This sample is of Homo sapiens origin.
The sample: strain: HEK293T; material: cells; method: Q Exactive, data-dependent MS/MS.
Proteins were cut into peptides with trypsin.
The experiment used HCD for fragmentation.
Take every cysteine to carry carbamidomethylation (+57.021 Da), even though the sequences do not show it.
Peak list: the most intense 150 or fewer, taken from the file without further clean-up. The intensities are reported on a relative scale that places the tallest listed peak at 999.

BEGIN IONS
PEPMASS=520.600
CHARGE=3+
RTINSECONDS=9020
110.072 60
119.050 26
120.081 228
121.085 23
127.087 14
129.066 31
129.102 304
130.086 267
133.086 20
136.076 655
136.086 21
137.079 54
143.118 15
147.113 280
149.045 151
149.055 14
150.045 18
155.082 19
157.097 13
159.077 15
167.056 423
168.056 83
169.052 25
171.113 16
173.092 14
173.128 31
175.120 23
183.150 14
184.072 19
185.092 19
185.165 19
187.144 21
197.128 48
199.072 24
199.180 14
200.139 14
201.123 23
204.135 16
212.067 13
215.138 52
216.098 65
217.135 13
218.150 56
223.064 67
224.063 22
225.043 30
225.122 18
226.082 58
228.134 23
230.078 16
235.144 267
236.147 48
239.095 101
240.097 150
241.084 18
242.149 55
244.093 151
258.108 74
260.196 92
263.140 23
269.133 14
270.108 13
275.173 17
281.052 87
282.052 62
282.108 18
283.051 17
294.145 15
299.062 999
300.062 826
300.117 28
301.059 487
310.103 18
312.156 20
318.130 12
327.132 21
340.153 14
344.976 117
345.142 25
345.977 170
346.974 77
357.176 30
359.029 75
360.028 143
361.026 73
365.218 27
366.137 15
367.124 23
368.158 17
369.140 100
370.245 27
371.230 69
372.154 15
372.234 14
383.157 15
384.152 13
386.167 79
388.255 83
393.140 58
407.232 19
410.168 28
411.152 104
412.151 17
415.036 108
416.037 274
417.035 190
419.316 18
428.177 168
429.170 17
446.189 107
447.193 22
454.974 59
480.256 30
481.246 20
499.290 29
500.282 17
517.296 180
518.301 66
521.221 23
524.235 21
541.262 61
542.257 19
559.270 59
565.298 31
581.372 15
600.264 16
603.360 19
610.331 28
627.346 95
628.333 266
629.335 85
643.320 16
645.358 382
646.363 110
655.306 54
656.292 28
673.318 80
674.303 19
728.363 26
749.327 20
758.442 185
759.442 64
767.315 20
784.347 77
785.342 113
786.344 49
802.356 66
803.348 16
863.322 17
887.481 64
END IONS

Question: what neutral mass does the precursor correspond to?
(m/z − 1.00728) × 3 = 1558.778 Da.

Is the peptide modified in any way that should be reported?
No, none to report.

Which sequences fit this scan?
* QDTTLNELQEQLK (99%)

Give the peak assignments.
129.102  y1-H2O
130.086  y1-NH3
147.113  y1
216.098  a2
226.082  b2-H2O
244.093  b2
260.196  y2
300.117  internal DTT-H2O
318.130  internal DTT
327.132  b3-H2O
345.142  b3
357.176  internal LNE
368.158  internal QEQ-H2O
370.245  y3-H2O
371.230  y3-NH3
372.234  y3-NH3 iso1
386.167  internal QEQ
388.255  y3
428.177  b4-H2O
446.189  b4
447.193  b4 iso1
499.290  y4-H2O
517.296  y4
518.301  y4 iso1
541.262  b5-H2O
559.270  b5
627.346  y5-H2O
628.333  y5-NH3
629.335  y5-NH3 iso1
645.358  y5
646.363  y5 iso1
655.306  b6-H2O
656.292  b6-NH3
673.318  b6
758.442  y6
759.442  y6 iso1
784.347  b7-H2O
802.356  b7
887.481  y7

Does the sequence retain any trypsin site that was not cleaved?
No missed cleavages.

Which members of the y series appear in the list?
y1, y2, y3, y4, y5, y6 and y7.

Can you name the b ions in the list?
b2, b3, b4, b5, b6 and b7.

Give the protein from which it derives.
Golgin subfamily A member 4 (GOLGA4, Q13439), residues 1104 to 1116.